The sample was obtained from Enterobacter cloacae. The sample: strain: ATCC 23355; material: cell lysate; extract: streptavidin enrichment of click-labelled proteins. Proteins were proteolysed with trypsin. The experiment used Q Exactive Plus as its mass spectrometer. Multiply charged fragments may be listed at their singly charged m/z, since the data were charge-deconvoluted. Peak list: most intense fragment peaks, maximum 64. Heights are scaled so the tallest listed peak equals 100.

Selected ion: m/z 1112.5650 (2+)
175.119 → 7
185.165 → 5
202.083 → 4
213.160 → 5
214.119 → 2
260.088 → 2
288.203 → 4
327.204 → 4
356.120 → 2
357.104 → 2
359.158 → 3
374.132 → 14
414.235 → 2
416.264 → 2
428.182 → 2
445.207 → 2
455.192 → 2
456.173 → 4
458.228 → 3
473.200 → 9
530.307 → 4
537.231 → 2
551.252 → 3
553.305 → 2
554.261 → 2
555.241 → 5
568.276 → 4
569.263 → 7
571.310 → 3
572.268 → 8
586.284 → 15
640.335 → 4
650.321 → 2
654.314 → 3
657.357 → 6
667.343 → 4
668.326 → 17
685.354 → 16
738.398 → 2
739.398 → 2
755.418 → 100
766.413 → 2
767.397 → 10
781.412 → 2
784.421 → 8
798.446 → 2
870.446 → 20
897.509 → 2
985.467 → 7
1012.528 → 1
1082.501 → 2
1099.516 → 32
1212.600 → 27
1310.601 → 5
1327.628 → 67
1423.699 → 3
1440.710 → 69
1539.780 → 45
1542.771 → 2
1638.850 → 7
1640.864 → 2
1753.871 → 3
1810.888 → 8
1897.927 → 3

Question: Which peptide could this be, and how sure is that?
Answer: LVNSGDVVIDINDDPQNQIR
Confidence in the match: very strong

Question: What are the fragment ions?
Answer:
m/z 175.119: y1+
m/z 185.165: a2+
m/z 202.083: int. NS
m/z 213.160: b2+
m/z 214.119: int. VN
m/z 260.088: int. SGD
m/z 288.203: y2+
m/z 327.204: b3+
m/z 359.158: int. SGDV
m/z 374.132: int. NSGD
m/z 414.235: b4+
m/z 416.264: y3+
m/z 455.192: int. DPQN
m/z 456.173: int. DDPQ
m/z 530.307: y4+
m/z 568.276: b6-H2O+
m/z 569.263: b6-NH3+
m/z 586.284: b6+
m/z 657.357: a7+
m/z 667.343: b7-H2O+
m/z 668.326: b7-NH3+
m/z 685.354: b7+
m/z 738.398: y6-NH3+
m/z 755.418: y6+
m/z 766.413: b8-H2O+
m/z 767.397: b8-NH3+
m/z 784.421: b8+
m/z 870.446: y7+
m/z 897.509: b9+
m/z 985.467: y8+
m/z 1012.528: b10+
m/z 1099.516: y9+
m/z 1212.600: y10+
m/z 1310.601: y11-NH3+
m/z 1327.628: y11+
m/z 1440.710: y12+
m/z 1539.780: y13+
m/z 1638.850: y14+
m/z 1753.871: y15+
m/z 1810.888: y16+
m/z 1897.927: y17+

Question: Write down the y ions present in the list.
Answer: y1, y2, y3, y4, y6, y7, y8, y9, y10, y11, y12, y13, y14, y15, y16 and y17.

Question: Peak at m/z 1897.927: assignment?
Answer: The peak at m/z 1897.927 comes from y17+, that is, the last 17 residues (SGDVVIDINDDPQNQIR), charge 1+.

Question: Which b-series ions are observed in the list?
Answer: b2, b3, b4, b6, b7, b8, b9 and b10.

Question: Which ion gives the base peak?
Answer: The ion y6+ accounts for m/z 755.418: the last 6 residues (PQNQIR), charge 1+.